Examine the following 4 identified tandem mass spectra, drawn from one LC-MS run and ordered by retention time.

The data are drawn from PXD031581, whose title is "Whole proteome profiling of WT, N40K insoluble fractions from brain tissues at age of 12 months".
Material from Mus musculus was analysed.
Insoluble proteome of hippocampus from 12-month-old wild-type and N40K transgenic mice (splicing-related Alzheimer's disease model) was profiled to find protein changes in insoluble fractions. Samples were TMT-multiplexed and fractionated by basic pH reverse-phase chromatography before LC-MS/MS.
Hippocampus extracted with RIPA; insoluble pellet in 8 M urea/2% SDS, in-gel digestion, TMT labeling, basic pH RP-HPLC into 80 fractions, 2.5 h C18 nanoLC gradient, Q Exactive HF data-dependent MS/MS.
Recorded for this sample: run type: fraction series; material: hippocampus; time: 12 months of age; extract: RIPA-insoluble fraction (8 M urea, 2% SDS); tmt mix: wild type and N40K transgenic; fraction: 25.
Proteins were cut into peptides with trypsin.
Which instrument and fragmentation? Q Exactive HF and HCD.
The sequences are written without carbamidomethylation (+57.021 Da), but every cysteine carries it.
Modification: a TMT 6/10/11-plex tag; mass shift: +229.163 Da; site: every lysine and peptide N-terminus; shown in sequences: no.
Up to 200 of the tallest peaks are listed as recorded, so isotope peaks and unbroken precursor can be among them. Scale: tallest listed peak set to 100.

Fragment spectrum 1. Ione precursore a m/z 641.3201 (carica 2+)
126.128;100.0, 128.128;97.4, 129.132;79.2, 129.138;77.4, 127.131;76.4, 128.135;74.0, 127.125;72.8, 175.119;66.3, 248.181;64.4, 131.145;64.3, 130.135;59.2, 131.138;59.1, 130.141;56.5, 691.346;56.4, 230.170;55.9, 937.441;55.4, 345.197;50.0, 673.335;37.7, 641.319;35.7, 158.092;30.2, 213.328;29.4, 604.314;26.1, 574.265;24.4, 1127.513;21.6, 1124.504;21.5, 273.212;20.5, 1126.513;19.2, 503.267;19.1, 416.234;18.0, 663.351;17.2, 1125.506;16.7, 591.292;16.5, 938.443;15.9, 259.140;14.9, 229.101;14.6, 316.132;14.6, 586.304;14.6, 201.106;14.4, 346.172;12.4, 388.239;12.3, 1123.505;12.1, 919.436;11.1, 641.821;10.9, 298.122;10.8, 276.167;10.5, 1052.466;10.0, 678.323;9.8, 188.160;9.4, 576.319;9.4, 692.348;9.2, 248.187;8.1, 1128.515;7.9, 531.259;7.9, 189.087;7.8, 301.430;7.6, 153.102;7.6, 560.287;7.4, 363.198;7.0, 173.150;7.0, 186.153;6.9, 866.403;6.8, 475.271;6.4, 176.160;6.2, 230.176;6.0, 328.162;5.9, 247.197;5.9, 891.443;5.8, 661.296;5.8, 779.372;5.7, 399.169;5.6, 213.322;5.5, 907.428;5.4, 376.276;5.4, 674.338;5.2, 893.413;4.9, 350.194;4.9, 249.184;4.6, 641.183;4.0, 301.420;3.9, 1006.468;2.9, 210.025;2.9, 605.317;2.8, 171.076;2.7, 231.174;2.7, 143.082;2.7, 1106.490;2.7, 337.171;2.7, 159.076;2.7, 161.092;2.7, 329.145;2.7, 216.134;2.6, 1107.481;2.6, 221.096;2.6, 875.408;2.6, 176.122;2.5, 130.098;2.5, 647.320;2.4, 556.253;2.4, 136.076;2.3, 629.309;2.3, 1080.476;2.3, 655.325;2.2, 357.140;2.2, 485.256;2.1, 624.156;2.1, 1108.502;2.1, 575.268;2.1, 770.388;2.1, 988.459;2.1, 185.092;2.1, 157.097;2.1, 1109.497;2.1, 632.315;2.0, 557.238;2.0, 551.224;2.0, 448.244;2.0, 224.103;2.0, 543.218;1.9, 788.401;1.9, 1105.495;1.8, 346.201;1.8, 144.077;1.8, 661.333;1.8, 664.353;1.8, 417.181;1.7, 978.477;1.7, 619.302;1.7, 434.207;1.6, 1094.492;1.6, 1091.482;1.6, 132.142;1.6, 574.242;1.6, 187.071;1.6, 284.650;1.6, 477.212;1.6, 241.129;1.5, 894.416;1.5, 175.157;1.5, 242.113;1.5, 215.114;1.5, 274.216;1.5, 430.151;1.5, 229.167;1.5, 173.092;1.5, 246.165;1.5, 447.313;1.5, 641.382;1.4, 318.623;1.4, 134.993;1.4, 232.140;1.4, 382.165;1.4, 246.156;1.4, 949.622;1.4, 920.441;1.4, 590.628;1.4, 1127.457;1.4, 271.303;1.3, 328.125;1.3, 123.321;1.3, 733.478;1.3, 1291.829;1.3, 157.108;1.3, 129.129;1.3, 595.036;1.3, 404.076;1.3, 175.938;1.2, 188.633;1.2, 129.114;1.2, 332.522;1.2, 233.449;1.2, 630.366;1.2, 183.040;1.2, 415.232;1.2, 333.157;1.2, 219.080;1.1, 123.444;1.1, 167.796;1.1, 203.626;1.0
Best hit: DASTSPMSTR, near certain
Intensity explained: 77% | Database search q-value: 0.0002 | Stretches of unproven order: none
Peak annotations: [(126.128, "tag reporter"), (127.125, "tag reporter"), (127.131, "tag reporter"), (128.128, "tag reporter"), (128.135, "tag reporter"), (129.114, "imm R"), (129.129, "tag reporter"), (129.132, "tag reporter"), (129.138, "tag reporter"), (130.135, "tag reporter"), (130.141, "tag reporter"), (131.138, "tag reporter"), (131.145, "tag reporter"), (132.142, "tag reporter iso1"), (157.097, "internal SP-CO"), (157.108, "y1-H2O"), (158.092, "y1-NH3"), (159.076, "internal AS"), (161.092, "internal ST-CO"), (171.076, "internal ST-H2O"), (175.119, "y1"), (176.122, "y1 iso1"), (185.092, "internal SP"), (189.087, "internal ST"), (201.106, "internal PM-CO"), (219.080, "internal MS"), (229.101, "internal PM"), (230.170, "cleaved tag"), (231.174, "cleaved tag iso1"), (259.140, "y2-NH3"), (276.167, "y2"), (298.122, "internal SPM-H2O"), (316.132, "internal SPM"), (345.197, "b1"), (346.172, "y3-NH3"), (346.201, "b1 iso1"), (363.198, "y3"), (388.239, "a2"), (416.234, "b2"), (417.181, "internal TSPM"), (475.271, "a3"), (477.212, "y4-NH3"), (485.256, "b3-H2O"), (503.267, "b3"), (574.265, "y5-NH3"), (575.268, "y5-NH3 iso1"), (576.319, "a4"), (586.304, "b4-H2O"), (591.292, "y5"), (604.314, "b4"), (605.317, "b4 iso1"), (632.315, "prec-H2O²⁺"), (641.319, "prec²⁺"), (641.821, "prec²⁺ iso1"), (661.296, "y6-NH3"), (663.351, "a5"), (664.353, "a5 iso1"), (673.335, "b5-H2O"), (674.338, "b5-H2O iso1"), (678.323, "y6"), (691.346, "b5"), (692.348, "b5 iso1"), (770.388, "b6-H2O"), (779.372, "y7"), (788.401, "b6"), (866.403, "y8"), (891.443, "a7"), (919.436, "b7"), (920.441, "b7 iso1"), (937.441, "y9"), (938.443, "y9 iso1"), (978.477, "a8"), (988.459, "b8-H2O"), (1006.468, "b8")]

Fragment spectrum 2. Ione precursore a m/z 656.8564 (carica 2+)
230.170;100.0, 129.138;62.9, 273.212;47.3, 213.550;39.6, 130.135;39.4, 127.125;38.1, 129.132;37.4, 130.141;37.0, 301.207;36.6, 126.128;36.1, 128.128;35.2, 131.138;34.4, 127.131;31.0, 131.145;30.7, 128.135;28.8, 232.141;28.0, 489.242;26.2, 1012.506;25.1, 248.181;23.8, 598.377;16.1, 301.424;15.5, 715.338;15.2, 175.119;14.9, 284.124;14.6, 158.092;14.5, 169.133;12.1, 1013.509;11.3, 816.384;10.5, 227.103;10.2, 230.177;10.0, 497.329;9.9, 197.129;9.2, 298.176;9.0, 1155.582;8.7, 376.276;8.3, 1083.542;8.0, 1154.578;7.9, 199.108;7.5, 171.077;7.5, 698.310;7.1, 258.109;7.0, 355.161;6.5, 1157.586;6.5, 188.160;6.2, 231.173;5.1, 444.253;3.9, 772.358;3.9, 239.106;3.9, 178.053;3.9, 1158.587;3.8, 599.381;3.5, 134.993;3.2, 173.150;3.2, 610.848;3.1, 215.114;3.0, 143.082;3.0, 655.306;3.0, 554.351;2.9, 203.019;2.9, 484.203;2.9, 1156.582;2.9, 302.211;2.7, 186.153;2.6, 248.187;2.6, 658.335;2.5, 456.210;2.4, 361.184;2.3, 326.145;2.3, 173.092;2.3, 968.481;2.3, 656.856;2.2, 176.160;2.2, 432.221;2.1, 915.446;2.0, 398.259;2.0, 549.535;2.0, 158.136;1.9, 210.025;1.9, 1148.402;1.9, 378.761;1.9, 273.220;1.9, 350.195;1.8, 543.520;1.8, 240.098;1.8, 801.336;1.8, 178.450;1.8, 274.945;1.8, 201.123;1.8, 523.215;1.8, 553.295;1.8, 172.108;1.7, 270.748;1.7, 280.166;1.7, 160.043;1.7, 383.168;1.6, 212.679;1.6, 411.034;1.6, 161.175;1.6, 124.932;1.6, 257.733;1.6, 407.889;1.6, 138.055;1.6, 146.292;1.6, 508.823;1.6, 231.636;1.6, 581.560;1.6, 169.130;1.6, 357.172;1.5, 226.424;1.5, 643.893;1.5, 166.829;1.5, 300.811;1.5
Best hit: APVTPEGAEGR, near certain
Intensity explained: 74% | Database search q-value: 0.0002 | Protein: Folliculin (Flcn, Q8QZS3) | Species: Mus musculus | Stretches of unproven order: P5-E6
Peak annotations: [(126.128, "tag reporter"), (127.125, "tag reporter"), (127.131, "tag reporter"), (128.128, "tag reporter"), (128.135, "tag reporter"), (129.132, "tag reporter"), (129.138, "tag reporter"), (130.135, "tag reporter"), (130.141, "tag reporter"), (131.138, "tag reporter"), (131.145, "tag reporter"), (158.092, "y1-NH3"), (175.119, "y1"), (215.114, "y2-NH3"), (230.170, "cleaved tag"), (231.173, "cleaved tag iso1"), (232.141, "y2"), (240.098, "internal EGA-H2O"), (258.109, "internal EGA"), (273.212, "a1"), (280.166, "internal PVT-H2O"), (284.124, "internal PEG"), (298.176, "internal PVT"), (301.207, "b1"), (302.211, "b1 iso1"), (355.161, "internal PEGA"), (361.184, "y3"), (398.259, "b2"), (432.221, "y4"), (484.203, "internal PEGAE"), (489.242, "y5"), (497.329, "b3"), (598.377, "b4"), (599.381, "b4 iso1"), (656.856, "prec²⁺"), (698.310, "y7-NH3"), (715.338, "y7"), (816.384, "y8"), (915.446, "y9"), (1012.506, "y10"), (1013.509, "y10 iso1")]

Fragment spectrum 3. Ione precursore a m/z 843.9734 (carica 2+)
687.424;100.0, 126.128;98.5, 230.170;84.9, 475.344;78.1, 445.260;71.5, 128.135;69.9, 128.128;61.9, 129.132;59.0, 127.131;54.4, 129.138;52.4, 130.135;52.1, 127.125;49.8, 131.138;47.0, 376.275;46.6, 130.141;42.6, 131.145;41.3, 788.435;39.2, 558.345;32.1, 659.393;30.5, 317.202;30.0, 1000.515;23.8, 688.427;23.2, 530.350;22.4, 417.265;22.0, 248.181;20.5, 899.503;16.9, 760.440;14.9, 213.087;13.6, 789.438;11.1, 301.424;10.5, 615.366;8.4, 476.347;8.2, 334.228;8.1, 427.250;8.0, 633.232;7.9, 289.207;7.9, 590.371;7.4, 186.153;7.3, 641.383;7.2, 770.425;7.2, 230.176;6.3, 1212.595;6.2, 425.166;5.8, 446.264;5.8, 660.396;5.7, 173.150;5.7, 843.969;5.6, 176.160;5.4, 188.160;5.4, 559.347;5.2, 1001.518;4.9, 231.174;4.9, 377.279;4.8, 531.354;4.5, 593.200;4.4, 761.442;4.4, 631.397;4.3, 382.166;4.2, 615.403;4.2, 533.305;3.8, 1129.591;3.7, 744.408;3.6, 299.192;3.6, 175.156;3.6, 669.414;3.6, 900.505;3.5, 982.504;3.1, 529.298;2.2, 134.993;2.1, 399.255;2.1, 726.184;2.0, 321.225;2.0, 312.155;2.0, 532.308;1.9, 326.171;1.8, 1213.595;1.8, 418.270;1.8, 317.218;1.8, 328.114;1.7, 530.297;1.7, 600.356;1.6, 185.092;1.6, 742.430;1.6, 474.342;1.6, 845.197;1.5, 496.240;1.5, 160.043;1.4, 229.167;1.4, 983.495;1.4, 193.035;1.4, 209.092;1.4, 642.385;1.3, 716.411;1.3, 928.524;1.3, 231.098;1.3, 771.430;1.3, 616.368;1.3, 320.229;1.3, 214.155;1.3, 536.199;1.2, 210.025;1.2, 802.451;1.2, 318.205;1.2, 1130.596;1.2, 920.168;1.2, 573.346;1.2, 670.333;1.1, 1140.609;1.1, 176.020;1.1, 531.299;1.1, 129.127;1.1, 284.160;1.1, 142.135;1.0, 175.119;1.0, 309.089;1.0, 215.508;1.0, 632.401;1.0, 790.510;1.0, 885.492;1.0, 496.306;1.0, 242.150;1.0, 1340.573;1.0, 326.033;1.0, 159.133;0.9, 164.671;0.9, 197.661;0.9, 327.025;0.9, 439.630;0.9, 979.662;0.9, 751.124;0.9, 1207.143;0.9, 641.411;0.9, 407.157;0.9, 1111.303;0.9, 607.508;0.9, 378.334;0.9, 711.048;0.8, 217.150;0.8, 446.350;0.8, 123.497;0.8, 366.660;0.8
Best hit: SQITEPDPDVK, near certain
Intensity explained: 89% | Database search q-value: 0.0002 | Protein: Protein IMPACT (Impact, O55091) | Species: Mus musculus | Stretches of unproven order: none
Peak annotations: [(126.128, "tag reporter"), (127.125, "tag reporter"), (127.131, "tag reporter"), (128.128, "tag reporter"), (128.135, "tag reporter"), (129.127, "tag reporter"), (129.132, "tag reporter"), (129.138, "tag reporter"), (130.135, "tag reporter"), (130.141, "tag reporter"), (131.138, "tag reporter"), (131.145, "tag reporter"), (185.092, "internal PD-CO"), (213.087, "internal PD"), (214.155, "internal QI-CO"), (230.170, "cleaved tag"), (231.098, "internal TE"), (231.174, "cleaved tag iso1"), (242.150, "internal QI"), (289.207, "a1"), (312.155, "internal PDV"), (317.202, "b1"), (318.205, "b1 iso1"), (328.114, "internal DPD"), (376.275, "y1"), (377.279, "y1 iso1"), (417.265, "a2"), (418.270, "a2 iso1"), (425.166, "internal PDPD"), (427.250, "b2-H2O"), (445.260, "b2"), (446.264, "b2 iso1"), (475.344, "y2"), (476.347, "y2 iso1"), (530.350, "a3"), (531.354, "a3 iso1"), (558.345, "b3"), (559.347, "b3 iso1"), (573.346, "y3-NH3"), (590.371, "y3"), (631.397, "a4"), (632.401, "a4 iso1"), (641.383, "b4-H2O"), (642.385, "b4-H2O iso1"), (659.393, "b4"), (660.396, "b4 iso1"), (669.414, "y4-H2O"), (687.424, "y4"), (688.427, "y4 iso1"), (760.440, "a5"), (761.442, "a5 iso1"), (770.425, "b5-H2O"), (771.430, "b5-H2O iso1"), (788.435, "b5"), (789.438, "b5 iso1"), (802.451, "y5"), (843.969, "prec²⁺"), (885.492, "b6"), (899.503, "y6"), (900.505, "y6 iso1"), (982.504, "b7-H2O"), (983.495, "b7-NH3"), (1000.515, "b7"), (1001.518, "b7 iso1"), (1129.591, "y8"), (1130.596, "y8 iso1"), (1212.595, "b9"), (1213.595, "b9 iso1")]

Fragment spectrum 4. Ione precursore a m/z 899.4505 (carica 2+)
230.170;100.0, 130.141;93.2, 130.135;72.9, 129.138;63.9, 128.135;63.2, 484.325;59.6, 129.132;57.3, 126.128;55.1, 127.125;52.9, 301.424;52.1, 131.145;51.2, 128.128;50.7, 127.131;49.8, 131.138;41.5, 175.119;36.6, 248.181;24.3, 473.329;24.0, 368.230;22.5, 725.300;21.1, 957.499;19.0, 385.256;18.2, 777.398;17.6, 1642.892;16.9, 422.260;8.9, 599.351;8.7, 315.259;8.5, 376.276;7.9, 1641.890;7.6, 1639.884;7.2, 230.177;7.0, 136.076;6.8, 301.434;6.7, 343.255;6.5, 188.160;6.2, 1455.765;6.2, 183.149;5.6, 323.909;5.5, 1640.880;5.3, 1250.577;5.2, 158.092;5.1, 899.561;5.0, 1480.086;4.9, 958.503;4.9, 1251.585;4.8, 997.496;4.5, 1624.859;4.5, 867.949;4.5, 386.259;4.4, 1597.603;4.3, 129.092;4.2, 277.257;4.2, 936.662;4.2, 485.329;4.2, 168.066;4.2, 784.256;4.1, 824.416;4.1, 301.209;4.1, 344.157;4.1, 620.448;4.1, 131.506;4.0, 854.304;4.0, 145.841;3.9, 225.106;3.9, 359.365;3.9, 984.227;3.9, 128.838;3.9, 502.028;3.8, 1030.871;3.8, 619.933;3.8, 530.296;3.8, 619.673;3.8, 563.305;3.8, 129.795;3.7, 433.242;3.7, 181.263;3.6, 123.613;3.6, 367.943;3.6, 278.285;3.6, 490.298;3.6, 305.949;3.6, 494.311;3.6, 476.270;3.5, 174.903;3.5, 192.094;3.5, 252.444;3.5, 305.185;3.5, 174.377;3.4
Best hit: M[Oxidation]YSVDGVSDDVPIR, very likely
Intensity explained: 72% | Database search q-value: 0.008 | Protein: NMDA receptor synaptonuclear signaling and neuronal migration factor (Nsmf, Q99NF2) | Species: Mus musculus | Stretches of unproven order: M1-D5, G6-V7, S8-D9, P12-I13
Peak annotations: [(126.128, "tag reporter"), (127.125, "tag reporter"), (127.131, "tag reporter"), (128.128, "tag reporter"), (128.135, "tag reporter"), (129.132, "tag reporter"), (129.138, "tag reporter"), (130.135, "tag reporter"), (130.141, "tag reporter"), (131.138, "tag reporter"), (131.145, "tag reporter"), (136.076, "imm Y"), (158.092, "y1-NH3"), (175.119, "y1"), (230.170, "cleaved tag"), (368.230, "y3-NH3"), (385.256, "y3"), (386.259, "y3 iso1"), (476.270, "b2-CH4SO"), (484.325, "y4"), (485.329, "y4 iso1"), (563.305, "b3-CH4SO"), (599.351, "y5"), (777.398, "b5-CH4SO"), (957.499, "y9"), (958.503, "y9 iso1"), (997.496, "b7"), (1250.577, "b10-CH4SO"), (1251.585, "b10-CH4SO iso1")]